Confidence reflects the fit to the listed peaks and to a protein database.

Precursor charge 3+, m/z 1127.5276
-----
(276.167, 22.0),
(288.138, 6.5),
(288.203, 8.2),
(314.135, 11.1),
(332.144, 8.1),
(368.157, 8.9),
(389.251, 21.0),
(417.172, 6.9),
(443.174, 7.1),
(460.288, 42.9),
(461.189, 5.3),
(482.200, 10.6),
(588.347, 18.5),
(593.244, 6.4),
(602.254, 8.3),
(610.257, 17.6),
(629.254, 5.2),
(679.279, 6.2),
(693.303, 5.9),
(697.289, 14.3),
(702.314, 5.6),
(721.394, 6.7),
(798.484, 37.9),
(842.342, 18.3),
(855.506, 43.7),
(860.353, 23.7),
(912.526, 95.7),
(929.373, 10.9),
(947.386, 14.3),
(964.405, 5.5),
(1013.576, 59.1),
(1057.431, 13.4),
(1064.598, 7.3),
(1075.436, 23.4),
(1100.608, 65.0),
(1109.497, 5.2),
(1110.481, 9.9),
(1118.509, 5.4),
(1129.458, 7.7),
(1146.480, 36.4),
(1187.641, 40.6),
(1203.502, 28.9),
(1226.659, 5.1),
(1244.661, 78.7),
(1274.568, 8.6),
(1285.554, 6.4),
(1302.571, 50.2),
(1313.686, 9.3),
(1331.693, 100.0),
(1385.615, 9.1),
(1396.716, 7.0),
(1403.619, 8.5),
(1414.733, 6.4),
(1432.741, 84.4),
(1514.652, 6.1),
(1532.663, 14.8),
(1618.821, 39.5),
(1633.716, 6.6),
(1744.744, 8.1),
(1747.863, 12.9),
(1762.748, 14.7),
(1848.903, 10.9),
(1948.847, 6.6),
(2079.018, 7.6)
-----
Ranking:
* TEHNQSYSQAGVTETEWTSGSSTGGPLQALTR 99%
Modified residues: none | Molecular formula: C141H218N42O55 | Mass error: +1.7 ppm | Intensity explained: 93% | Bonds covered: 27 of 31 | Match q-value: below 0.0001 | Taxon: Mus musculus | Measured neutral mass: 3379.561 Da | Residues whose order the peaks leave open: T1-H3, P26-L27, T31-R32
Peak annotations:
* 1331.69 = y14
* 912.53 = y9
* 1432.74 = y15
* 1244.66 = y13
* 1100.61 = y11
* 1013.58 = y10
* 1302.57 = b12
* 855.51 = y8
* 460.29 = y4
* 1187.64 = y12
* 1618.82 = y16
* 798.48 = y7
* 1146.48 = b10
* 1203.50 = b11
* 860.35 = b7
* 1075.44 = b9
* 276.17 = y2
* 389.25 = y3
* 588.35 = y5
* 842.34 = b7-H2O
* 610.26 = b5
* 1532.66 = b14
* 1762.75 = b16
* 947.39 = b8
* 697.29 = b6
* 1057.43 = b9-H2O
* 1747.86 = y17
* 314.14 = TET-H2O internal
* 929.37 = b8-H2O
* 1848.90 = y18
* 482.20 = b4
* 1313.69 = y14-H2O
* 1385.62 = b13-H2O
* 368.16 = b3
* 1403.62 = b13
* 602.25 = b11^2+
* 1744.74 = b16-H2O
* 332.14 = TET internal
* 1129.46 = b10-NH3
* 2079.02 = y20
* 1948.85 = b17
* 1633.72 = b15
* 1285.55 = b12-NH3
* 1414.73 = y15-H2O
* 679.28 = b6-H2O
* 1514.65 = b14-H2O
* 693.30 = b13-H2O^2+
* 702.31 = b13^2+
* 461.19 = TETE internal
* 1226.66 = y13-H2O

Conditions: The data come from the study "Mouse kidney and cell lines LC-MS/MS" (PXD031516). The sample under study is from Mus musculus. Proteolysis was carried out with trypsin. The fragmentation method was HCD.